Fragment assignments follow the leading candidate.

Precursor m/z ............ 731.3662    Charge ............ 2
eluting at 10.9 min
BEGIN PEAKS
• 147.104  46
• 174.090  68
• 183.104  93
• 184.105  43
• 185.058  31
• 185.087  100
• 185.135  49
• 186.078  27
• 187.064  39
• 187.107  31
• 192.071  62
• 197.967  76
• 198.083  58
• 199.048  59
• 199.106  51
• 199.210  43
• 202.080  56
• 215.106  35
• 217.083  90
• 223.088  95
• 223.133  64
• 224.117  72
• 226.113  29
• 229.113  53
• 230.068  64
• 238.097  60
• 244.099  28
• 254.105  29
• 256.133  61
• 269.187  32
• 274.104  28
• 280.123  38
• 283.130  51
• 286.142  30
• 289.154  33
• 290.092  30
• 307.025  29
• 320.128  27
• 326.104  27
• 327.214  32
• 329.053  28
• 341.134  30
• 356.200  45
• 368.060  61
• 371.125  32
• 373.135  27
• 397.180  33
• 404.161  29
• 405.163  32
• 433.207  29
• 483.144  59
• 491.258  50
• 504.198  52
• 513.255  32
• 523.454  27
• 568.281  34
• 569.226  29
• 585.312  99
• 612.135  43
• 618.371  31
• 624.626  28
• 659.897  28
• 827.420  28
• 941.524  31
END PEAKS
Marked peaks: 185.087 (b2), 585.312 (y5), 504.198 (b5-18), 568.281 (y5-17), 341.134 (b4-18), 286.142 (y2-18), 254.105 (b3-18), 827.420 (y7)
Candidate: SPSSYLQNPPSER 90%
Elemental formula: C62H96N18O23 | Calculated mass: 1460.6896 Da | Explained intensity: 14% | Cleavages seen: 3 of 12 | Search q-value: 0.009 | Neutral mass: 1460.718 Da

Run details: Digestion enzyme: trypsin.